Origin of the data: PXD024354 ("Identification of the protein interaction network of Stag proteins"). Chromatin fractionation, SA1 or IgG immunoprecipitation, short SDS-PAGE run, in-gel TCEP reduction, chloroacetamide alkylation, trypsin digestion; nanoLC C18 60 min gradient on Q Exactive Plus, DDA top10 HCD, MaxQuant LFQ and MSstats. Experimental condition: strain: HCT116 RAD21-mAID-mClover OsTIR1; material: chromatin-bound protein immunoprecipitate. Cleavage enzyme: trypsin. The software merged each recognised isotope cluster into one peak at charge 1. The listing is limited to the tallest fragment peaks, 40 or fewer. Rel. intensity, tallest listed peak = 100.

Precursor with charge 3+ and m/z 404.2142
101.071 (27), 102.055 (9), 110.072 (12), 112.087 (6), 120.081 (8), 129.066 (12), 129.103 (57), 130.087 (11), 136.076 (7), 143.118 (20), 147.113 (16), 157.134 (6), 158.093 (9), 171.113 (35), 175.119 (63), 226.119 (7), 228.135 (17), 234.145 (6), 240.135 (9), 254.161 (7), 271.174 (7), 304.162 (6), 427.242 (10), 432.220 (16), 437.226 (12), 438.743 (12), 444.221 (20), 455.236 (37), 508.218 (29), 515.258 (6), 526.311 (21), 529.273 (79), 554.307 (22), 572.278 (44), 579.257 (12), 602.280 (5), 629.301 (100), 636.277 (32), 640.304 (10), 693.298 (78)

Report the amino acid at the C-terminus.
Arginine, written R.

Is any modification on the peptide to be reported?
The answer is no.

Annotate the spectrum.
175.119  y1 +R
304.162  y2 +E
432.220  y4 +GA
529.273  y5 +P
254.161  b2 +RP
455.236  b4 +NS
554.307  b5 +V
158.093  y1-NH3
640.304  y6-NH3
437.226  b4-H2O
427.242  a4
526.311  a5
226.119  int. PGA
101.071  Imm-Q
102.055  Imm-E
112.087  Imm-R-NH3

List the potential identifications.
RPNSVQPGAER - 0.99

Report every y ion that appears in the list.
y1, y2, y4 and y5.

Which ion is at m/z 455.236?
m/z 455.236 corresponds to b4, i.e. the first 4 residues (RPNS), charge 1+.

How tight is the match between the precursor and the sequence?
That is an error of -0.5 ppm, since the calculated m/z is 404.2144.